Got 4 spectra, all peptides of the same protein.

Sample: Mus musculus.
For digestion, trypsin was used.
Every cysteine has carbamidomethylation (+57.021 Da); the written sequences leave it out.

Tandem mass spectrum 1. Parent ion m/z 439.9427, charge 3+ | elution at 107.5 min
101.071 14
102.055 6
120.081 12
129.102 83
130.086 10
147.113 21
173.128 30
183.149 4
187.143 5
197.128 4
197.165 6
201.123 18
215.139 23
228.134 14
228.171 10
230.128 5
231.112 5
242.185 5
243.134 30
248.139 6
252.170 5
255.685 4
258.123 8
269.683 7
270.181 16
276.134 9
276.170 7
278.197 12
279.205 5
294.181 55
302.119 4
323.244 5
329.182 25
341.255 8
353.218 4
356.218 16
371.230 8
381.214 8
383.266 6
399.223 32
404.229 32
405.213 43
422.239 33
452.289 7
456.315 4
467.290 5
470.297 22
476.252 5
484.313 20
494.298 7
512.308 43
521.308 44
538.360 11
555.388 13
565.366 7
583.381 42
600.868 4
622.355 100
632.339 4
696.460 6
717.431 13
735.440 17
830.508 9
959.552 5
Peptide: VKLEILTVQFK
P(correct): 0.99
Lower-ranked matches: none
What each peak is: 147.113 -> y1 +K; 294.181 -> y2 +F; 422.239 -> y3 +Q; 521.308 -> y4 +V; 622.355 -> y5 +T; 735.440 -> y6 +L; 228.171 -> b2 +VK; 341.255 -> b3 +L; 470.297 -> b4 +E; 583.381 -> b5 +I; 696.460 -> b6 +L; 129.102 -> y1-H2O; 130.086 -> y1-NH3; 276.170 -> y2-H2O; 404.229 -> y3-H2O; 405.213 -> y3-NH3; 717.431 -> y6-H2O; 830.508 -> y7-H2O; 959.552 -> y8-H2O; 600.868 -> y10-H2O++; 323.244 -> b3-H2O; 452.289 -> b4-H2O; 565.366 -> b5-H2O; 555.388 -> a5; 173.128 -> int. TV-CO; 187.143 -> int. LT-CO; 197.128 -> int. LT-H2O; 201.123 -> int. TV; 215.139 -> int. LT; 228.134 -> int. VQ; 242.185 -> int. KL; 243.134 -> int. LE; 248.139 -> int. QF-CO; 276.134 -> int. QF; 329.182 -> int. TVQ; 353.218 -> int. KLE-H2O; 356.218 -> int. LEI; 371.230 -> int. KLE; 476.252 -> int. TVQF; 484.313 -> int. KLEI; 101.071 -> imm Q; 102.055 -> imm E; 120.081 -> imm F

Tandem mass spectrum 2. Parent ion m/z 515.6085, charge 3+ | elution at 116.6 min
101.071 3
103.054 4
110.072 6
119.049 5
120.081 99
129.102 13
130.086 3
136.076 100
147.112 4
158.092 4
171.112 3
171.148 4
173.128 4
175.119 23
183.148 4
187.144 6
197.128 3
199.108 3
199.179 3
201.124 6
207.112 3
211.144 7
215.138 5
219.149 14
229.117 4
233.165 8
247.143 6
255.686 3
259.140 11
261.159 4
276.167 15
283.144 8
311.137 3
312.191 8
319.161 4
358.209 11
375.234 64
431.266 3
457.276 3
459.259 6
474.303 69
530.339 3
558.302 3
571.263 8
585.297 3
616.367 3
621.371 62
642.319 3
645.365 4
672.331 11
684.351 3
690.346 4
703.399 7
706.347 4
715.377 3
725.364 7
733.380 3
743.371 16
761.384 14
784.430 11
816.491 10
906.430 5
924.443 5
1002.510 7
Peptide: TPLFSGSAYFVVTR
P(correct): 0.99
Lower-ranked matches: none
What each peak is: 175.119 -> y1 +R; 276.167 -> y2 +T; 375.234 -> y3 +V; 474.303 -> y4 +V; 621.371 -> y5 +F; 784.430 -> y6 +Y; 199.108 -> b2 +TP; 312.191 -> b3 +L; 459.259 -> b4 +F; 690.346 -> b7 +SGS; 761.384 -> b8 +A; 924.443 -> b9 +Y; 158.092 -> y1-NH3; 259.140 -> y2-NH3; 358.209 -> y3-NH3; 457.276 -> y4-NH3; 585.297 -> b6-H2O; 672.331 -> b7-H2O; 743.371 -> b8-H2O; 906.430 -> b9-H2O; 171.112 -> a2; 431.266 -> a4; 173.128 -> int. VT-CO; 183.148 -> int. PL-CO; 201.124 -> int. VT; 211.144 -> int. PL; 219.149 -> int. FV-CO; 233.165 -> int. LF-CO; 247.143 -> int. FV; 261.159 -> int. LF; 283.144 -> int. YF-CO; 311.137 -> int. YF; 120.081 -> imm F; 136.076 -> imm Y

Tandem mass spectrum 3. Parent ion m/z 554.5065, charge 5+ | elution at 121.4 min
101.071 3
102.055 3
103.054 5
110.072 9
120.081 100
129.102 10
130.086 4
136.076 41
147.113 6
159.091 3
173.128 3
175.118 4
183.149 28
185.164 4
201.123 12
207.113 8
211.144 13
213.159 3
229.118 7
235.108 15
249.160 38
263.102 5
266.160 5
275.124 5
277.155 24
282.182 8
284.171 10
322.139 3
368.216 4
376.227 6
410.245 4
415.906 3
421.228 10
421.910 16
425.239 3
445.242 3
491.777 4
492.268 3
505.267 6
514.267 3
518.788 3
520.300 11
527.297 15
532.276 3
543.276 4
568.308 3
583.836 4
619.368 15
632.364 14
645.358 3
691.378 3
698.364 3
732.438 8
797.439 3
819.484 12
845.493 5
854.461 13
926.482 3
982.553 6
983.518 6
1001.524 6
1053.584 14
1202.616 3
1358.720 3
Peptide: YIVEPLTKEEVGFPIAYSIVVHHK
P(correct): 0.99
Lower-ranked matches: none
What each peak is: 147.113 -> y1 +K; 284.171 -> y2 +H; 421.228 -> y3 +H; 520.300 -> y4 +V; 619.368 -> y5 +V; 819.484 -> y7 +SI; 410.245 -> y7++; 982.553 -> y8 +Y; 491.777 -> y8++; 1053.584 -> y9 +A; 527.297 -> y9++; 583.836 -> y10++ +I; 632.364 -> y11++ +P; 421.910 -> y11+++; 277.155 -> b2 +YI; 376.227 -> b3 +V; 505.267 -> b4 +E; 1202.616 -> b10; 1358.720 -> b12 +VG; 129.102 -> y1-H2O; 130.086 -> y1-NH3; 266.160 -> y2-H2O; 518.788 -> y9-NH3++; 249.160 -> a2; 173.128 -> int. SI-CO; 183.149 -> int. PL-CO; 185.164 -> int. IV-CO; 201.123 -> int. SI; 207.113 -> int. AY-CO; 211.144 -> int. PL; 213.159 -> int. IV; 229.118 -> int. VE; 235.108 -> int. AY; 275.124 -> int. HH; 282.182 -> int. PIA; 322.139 -> int. AYS; 445.242 -> int. PIAY; 532.276 -> int. PIAYS; 645.358 -> int. PIAYSI; 102.055 -> imm E; 110.072 -> imm H; 120.081 -> imm F; 136.076 -> imm Y

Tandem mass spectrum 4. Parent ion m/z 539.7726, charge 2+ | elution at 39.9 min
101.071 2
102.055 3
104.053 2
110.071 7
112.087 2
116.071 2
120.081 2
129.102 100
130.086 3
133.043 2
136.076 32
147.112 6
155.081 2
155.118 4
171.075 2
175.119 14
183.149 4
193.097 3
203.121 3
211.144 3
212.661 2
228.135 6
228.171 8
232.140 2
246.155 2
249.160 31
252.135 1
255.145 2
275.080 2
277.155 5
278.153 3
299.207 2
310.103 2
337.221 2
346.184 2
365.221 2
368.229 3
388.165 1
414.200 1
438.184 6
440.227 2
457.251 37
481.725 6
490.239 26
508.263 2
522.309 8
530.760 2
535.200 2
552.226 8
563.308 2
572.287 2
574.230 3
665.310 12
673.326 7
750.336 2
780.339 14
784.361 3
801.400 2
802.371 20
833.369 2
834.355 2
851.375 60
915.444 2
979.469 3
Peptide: VKADLNCMK
P(correct): 0.99
Lower-ranked matches: none
What each peak is: 147.112 -> y1 +K; 278.153 -> y2 +M; 438.184 -> y3 +C; 552.226 -> y4 +N; 665.310 -> y5 +L; 780.339 -> y6 +D; 851.375 -> y7 +A; 979.469 -> y8 +K; 490.239 -> y8++; 228.171 -> b2 +VK; 299.207 -> b3 +A; 129.102 -> y1-H2O; 130.086 -> y1-NH3; 535.200 -> y4-NH3; 833.369 -> y7-H2O; 834.355 -> y7-NH3; 481.725 -> y8-NH3++; 211.144 -> b2-NH3; 784.361 -> b7-NH3; 388.165 -> int. LNC; 414.200 -> int. ADLN; 104.053 -> imm M; 133.043 -> imm C(cam)

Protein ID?
Beta-1,3-galactosyl-O-glycosyl-glycoprotein beta-1,6-N-acetylglucosaminyltransferase (Gcnt1, Q09324).

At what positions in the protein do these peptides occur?
VKLEILTVQFK (73-83), YIVEPLTKEEVGFPIAYSIVVHHK (109-132), VKADLNCMK (193-201), TPLFSGSAYFVVTR (280-293).

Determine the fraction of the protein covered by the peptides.
14% coverage, from 58 of 428 residues.